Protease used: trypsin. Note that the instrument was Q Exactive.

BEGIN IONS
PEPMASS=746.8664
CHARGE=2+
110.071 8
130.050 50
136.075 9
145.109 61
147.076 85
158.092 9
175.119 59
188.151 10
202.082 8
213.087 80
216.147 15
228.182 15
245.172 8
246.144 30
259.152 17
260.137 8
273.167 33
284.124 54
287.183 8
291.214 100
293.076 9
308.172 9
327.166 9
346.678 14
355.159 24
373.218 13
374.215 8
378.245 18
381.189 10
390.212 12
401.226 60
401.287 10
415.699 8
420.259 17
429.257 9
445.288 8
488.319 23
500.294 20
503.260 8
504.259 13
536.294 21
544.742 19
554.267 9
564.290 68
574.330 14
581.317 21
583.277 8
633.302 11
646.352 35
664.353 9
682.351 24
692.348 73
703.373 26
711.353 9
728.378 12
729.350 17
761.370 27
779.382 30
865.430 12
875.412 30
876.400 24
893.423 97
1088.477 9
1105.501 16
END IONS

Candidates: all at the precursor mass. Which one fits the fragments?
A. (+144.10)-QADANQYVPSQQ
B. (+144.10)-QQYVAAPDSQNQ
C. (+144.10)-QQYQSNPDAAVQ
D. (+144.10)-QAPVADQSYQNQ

(+144.10)-QQYQSNPDAAVQ, option C.

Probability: 90%
Annotation: 130.05 -> y1-17; 136.08 -> immonium Y; 145.11 -> tag ion; 147.08 -> y1; 202.08 -> internal SN; 213.09 -> internal PD; 245.17 -> a1; 246.14 -> y2; 273.17 -> b1; 284.12 -> internal PDA; 355.16 -> internal PDAA; 401.23 -> b2; 536.29 -> a3; 564.29 -> b3; 583.28 -> y6-17; 664.35 -> a4; 692.35 -> b4; 761.37 -> b5-18; 779.38 -> b5; 865.43 -> a6; 875.41 -> b6-18; 876.40 -> b6-17; 893.42 -> b6; 1088.48 -> b8-17; 1105.50 -> b8